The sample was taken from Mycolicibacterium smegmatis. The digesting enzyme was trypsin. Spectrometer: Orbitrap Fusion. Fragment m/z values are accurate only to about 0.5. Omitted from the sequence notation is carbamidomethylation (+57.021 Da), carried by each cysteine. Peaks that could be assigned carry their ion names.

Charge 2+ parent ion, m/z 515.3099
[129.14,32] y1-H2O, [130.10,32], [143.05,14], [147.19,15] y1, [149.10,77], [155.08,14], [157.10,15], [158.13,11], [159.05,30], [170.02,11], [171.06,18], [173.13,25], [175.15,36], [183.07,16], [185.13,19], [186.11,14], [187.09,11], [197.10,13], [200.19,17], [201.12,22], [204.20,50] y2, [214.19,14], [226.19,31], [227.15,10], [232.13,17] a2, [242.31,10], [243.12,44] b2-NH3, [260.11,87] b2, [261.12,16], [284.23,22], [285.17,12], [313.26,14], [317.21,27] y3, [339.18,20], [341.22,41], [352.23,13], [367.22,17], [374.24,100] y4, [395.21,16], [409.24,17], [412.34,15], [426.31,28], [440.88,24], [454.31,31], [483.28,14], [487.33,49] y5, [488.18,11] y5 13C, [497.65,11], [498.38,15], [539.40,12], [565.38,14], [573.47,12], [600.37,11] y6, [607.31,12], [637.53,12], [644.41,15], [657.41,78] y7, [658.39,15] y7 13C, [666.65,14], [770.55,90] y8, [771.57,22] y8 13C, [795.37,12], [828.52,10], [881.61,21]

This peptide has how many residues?
Residue count: 10.

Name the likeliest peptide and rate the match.
MQLGLIGLGK - 99%

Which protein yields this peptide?
6-phosphogluconate dehydrogenase, decarboxylating (MSMEG_0002, A0QND7), residues 1 to 10.

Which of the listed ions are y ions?
y1, y2, y3, y4, y5, y6, y7 and y8.

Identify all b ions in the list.
b2.